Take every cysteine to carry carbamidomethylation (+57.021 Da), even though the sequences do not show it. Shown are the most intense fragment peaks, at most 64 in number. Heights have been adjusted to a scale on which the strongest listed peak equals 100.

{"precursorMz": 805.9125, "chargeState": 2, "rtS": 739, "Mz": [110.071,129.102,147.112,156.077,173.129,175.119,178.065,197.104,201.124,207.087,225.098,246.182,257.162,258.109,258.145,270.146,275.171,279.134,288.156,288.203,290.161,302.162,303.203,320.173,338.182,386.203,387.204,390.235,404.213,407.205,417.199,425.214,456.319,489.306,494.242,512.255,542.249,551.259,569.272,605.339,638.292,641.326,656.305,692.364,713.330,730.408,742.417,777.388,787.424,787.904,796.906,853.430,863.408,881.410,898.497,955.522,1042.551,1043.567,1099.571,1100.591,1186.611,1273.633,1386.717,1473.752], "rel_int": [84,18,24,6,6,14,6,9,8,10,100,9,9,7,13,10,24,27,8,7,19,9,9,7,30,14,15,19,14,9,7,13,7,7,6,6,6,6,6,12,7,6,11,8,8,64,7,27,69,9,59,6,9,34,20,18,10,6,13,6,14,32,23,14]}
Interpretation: HSISSGSGPAPGSVSGVK
Estimated confidence: very strong
Molecular formula: C67H111N21O25
Calculated monoisotopic mass: 1609.8060 Da
Precursor mass error: +2.8 ppm
Share of listed intensity explained: 67%
Bond coverage: 14 of 17
Measured neutral mass: 1609.810 Da
Order taken from the database: P9-A10, P11-S13
What each peak is:
imm H: 110.07
y(1)-H2O: 129.10
y(1): 147.11
internal SI-CO: 173.13
a(2): 197.10
internal SI: 201.12
b(2)-H2O: 207.09
b(2): 225.10
y(2): 246.18
internal SIS-H2O: 270.15
internal SIS: 288.16
y(3): 303.20
b(3)-H2O: 320.17
b(3): 338.18
y(4): 390.24
b(4)-H2O: 407.21
b(4): 425.21
y(5): 489.31
b(5)-H2O: 494.24
b(6)-H2O: 551.26
b(6): 569.27
b(7)-H2O: 638.29
b(7): 656.31
b(8): 713.33
y(8): 730.41
prec-H2O 2+: 796.91
b(10)-H2O: 863.41
b(10): 881.41
y(10): 898.50
y(11): 955.52
y(12): 1042.55
y(13): 1099.57
y(14): 1186.61
y(15): 1273.63
y(16): 1386.72
y(17): 1473.75

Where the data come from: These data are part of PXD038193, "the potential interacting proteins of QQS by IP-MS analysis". Sampled organism(s): Arabidopsis thaliana. Conditions of this sample: material: anthers; time: flower stage 12-15; genotype: wild type; extract: anti-FLAG immunoprecipitation. Proteins were cut into peptides with trypsin. Measured on LTQ (HCD).